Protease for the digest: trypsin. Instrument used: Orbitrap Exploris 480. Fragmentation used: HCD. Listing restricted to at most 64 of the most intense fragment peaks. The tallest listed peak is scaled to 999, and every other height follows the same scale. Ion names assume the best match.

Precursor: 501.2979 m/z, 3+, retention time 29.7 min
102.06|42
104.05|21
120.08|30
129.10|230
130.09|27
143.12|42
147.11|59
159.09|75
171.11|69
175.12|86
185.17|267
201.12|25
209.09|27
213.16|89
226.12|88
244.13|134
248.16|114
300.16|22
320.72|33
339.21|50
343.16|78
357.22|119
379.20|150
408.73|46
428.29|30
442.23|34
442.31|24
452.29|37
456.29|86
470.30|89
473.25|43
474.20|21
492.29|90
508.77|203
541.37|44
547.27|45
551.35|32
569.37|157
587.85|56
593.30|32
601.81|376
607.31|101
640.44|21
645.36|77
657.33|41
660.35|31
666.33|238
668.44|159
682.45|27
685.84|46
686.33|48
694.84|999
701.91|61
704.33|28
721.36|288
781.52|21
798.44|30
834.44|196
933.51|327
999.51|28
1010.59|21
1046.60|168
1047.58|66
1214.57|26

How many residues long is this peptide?
Length: 13 residues.

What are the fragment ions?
{"y1 +K": 147.11, "y2 +T": 248.16, "y3 +M": 379.20, "y4 +I": 492.29, "y5 +D": 607.31, "y6 +N": 721.36, "y7 +I": 834.44, "y8 +V": 933.51, "y9 +I": 1046.60, "y10²⁺ +K": 587.85, "y11²⁺ +D": 645.36, "y12²⁺ +L": 701.91, "b2 +VL": 213.16, "b4 +DK": 456.29, "b5 +I": 569.37, "b6 +V": 668.44, "b7 +I": 781.52, "b9 +ND": 1010.59, "y1-H2O": 129.10, "y1-NH3": 130.09, "y6-NH3": 704.33, "b5-H2O": 551.35, "a2": 185.17, "a4": 428.29, "a6": 640.44, "int DK": 244.13, "int IND": 343.16, "int LDK": 357.22, "int VIND": 442.23, "int LDKI": 470.30, "imm. M": 104.05}

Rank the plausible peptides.
VLDKIVINDIMTK - almost certain, 99%

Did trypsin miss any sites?
Uncut after K4; total 1.

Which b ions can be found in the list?
b2, b4, b5, b6, b7 and b9.